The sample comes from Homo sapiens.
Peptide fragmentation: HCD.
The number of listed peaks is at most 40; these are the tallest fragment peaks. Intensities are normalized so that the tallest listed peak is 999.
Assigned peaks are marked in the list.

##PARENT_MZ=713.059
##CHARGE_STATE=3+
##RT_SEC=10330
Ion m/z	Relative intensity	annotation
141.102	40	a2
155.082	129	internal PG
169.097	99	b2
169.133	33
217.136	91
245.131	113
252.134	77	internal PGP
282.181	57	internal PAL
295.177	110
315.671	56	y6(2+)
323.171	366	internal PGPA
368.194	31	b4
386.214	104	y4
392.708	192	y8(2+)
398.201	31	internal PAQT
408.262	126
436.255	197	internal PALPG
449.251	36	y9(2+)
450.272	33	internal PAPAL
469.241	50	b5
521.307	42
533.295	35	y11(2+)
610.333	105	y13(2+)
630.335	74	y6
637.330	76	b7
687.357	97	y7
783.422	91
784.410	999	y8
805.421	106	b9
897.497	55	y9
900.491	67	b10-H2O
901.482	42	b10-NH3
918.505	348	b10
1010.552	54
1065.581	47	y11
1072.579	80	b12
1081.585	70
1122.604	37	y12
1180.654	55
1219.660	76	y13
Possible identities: {"APAQTPAPALPGPALPGPFPGGR": "99%"}
Mods: none | Molecular formula: C99H153N27O26 | Calculated mass: 2136.1480 Da | Backbone bonds with an ion: 13 of 22 | Protein's organism: Homo sapiens | Precursor neutral mass: 2136.155 Da